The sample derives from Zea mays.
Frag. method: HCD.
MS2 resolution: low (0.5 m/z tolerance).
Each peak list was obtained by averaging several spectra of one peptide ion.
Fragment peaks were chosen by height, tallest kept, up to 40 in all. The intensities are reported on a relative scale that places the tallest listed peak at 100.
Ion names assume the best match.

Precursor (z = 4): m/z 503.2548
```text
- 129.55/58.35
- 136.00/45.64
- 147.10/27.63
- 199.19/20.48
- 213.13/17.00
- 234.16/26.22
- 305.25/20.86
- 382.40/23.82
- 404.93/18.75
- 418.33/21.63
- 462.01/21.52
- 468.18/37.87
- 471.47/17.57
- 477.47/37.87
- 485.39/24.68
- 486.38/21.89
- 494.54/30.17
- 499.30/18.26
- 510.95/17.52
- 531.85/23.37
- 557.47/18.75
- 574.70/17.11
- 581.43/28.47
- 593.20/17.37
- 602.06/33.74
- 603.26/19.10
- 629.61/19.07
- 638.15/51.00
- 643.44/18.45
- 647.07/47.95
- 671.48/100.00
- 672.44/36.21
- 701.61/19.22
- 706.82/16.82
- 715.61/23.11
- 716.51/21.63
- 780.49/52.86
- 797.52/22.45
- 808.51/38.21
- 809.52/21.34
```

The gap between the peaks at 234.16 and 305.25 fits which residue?
The residue matching the gap of 71.09 is alanine (A), residue mass 71.04.

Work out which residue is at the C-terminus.
K, that is, lysine.

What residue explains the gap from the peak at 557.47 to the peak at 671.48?
Gap 114.01: asparagine (N), residue mass 114.04.

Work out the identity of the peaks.
147.10  y1 +K
234.16  y2 +S
305.25  y3 +A
418.33  y4 +L
581.43  y5 +Y
602.06  y12(2+)
485.39  y14(3+) +NH
557.47  b5
671.48  b6 +N
808.51  b7 +H
404.93  b7(2+)
510.95  b9(2+) +PD
647.07  b13(2+)
715.61  b14(2+) +H
477.47  b14(3+)
531.85  b15(3+) +Y
643.44  a6
780.49  a7
136.00  immonium Y
672.44  b6 isotope
809.52  b7 isotope

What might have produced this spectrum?
RVMVANHPDAGGSHYLASK
Reliability: 0.99

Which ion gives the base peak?
The signal at m/z 671.48 corresponds to b6, namely the first 6 residues (RVMVAN), charge 1+.

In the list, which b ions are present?
b5, b6, b7, b9, b13, b14 and b15.